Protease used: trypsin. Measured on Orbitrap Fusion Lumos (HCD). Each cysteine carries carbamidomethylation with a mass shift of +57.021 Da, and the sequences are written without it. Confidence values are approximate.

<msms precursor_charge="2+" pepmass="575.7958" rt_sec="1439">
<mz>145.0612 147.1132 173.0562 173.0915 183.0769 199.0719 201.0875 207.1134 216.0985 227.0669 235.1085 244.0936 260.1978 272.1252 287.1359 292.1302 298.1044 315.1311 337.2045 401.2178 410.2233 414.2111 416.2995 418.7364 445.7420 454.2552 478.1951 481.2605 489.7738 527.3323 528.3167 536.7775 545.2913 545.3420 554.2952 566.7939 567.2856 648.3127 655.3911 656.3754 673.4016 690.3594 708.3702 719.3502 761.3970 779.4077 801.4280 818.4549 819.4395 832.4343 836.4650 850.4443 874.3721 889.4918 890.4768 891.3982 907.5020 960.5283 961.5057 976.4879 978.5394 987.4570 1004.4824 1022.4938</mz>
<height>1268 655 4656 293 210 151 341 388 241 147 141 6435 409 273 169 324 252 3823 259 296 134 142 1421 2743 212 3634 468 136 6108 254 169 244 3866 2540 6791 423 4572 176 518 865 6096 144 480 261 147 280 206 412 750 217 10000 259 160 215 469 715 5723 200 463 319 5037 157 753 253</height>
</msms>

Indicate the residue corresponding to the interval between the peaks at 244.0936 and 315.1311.
Gap of 71.0375 observed, consistent with residue mass 71.0371 for alanine (A).

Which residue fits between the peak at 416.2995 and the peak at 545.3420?
The gap equals 129.0425 and corresponds to glutamate (E), which has a residue mass of 129.0426.

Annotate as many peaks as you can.
836.4650 y6 | 244.0936 b2 | 489.7738 y8^2 | 673.4016 y5 | 907.5020 y7 | 978.5394 y8 | 173.0562 b1 | 567.2856 parent-NH3^2 | 315.1311 b3 | 454.2552 y7^2 | 418.7364 y6^2 | 545.3420 y4 | 416.2995 y3 | 145.0612 a1 | 656.3754 y5-NH3 | 1004.4824 b8 | 819.4395 y6-NH3 | 891.3982 b7 | 147.1132 y1 | 655.3911 y5-H2O | 890.4768 y7-NH3 | 478.1951 b4 | 961.5057 y8-NH3 | 566.7939 parent-H2O^2 | 818.4549 y6-H2O | 260.1978 y2 | 207.1134 int(AY-CO) | 292.1302 int(YQ) | 976.4879 a8 | 337.2045 y5^2 | 527.3323 y4-H2O | 216.0985 a2 | 889.4918 y7-H2O | 445.7420 y7-NH3^2 | 960.5283 y8-H2O | 287.1359 a3 | 528.3167 y4-NH3 | 874.3721 b7-NH3 | 987.4570 b8-NH3 | 414.2111 int(QER) | 235.1085 int(AY) | 481.2605 y8-NH3^2 | 410.2233 y6-NH3^2

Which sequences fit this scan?
1. (carb)-EAAYQERLK (prob. 90%)